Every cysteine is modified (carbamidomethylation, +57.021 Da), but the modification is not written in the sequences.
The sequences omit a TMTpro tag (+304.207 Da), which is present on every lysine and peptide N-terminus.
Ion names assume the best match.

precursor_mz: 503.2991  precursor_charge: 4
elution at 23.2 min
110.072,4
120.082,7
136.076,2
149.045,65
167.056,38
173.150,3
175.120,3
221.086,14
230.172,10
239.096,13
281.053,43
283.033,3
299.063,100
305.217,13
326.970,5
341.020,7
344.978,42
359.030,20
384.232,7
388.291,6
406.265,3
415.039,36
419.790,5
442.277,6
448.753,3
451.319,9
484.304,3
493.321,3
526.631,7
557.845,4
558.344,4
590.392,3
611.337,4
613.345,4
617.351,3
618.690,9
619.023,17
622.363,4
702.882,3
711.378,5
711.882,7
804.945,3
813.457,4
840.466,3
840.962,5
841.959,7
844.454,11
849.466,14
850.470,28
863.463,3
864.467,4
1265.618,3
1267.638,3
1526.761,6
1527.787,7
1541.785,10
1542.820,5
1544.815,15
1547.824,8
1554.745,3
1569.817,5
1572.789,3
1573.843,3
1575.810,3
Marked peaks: 120.082 -> immonium F, 305.217 -> cleaved tag, 384.232 -> y(3)^2+, 406.265 -> b(1), 419.790 -> b(2)^2+, 448.753 -> y(4)^2+, 451.319 -> y(1), 493.321 -> b(3)^2+, 557.845 -> b(4)^2+, 558.344 -> b(4)^2+ isotope, 590.392 -> y(2)-NH3, 622.363 -> b(5)^2+, 1542.820 -> b(7)-NH3
Proposed peptide: TKFEECRK - fairly confident
Chemical formula: C70[13C]21H151N17[15N]6O24S | Monoisotopic mass: 2009.1550 Da | Mass error: +6.1 ppm | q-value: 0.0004 | Protein: Ran-specific GTPase-activating protein (Ranbp1, P34022) | Residues: 153-160 | Neutral mass: 2009.167 Da | Residues the ladder does not order: C6-R7

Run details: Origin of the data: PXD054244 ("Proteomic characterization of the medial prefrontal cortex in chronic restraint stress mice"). Sample: Mus musculus. Chronic restraint stress was used to model depression in mice, and proteins of the medial prefrontal cortex were compared between stressed and control mice by TMT-labelled quantitative proteomics. Differential proteins were analysed for functional enrichment, pointing to synaptic function, autophagy and Wnt2b/beta-catenin signalling. The sample was digested using trypsin. Spectra were acquired on Orbitrap Fusion Lumos.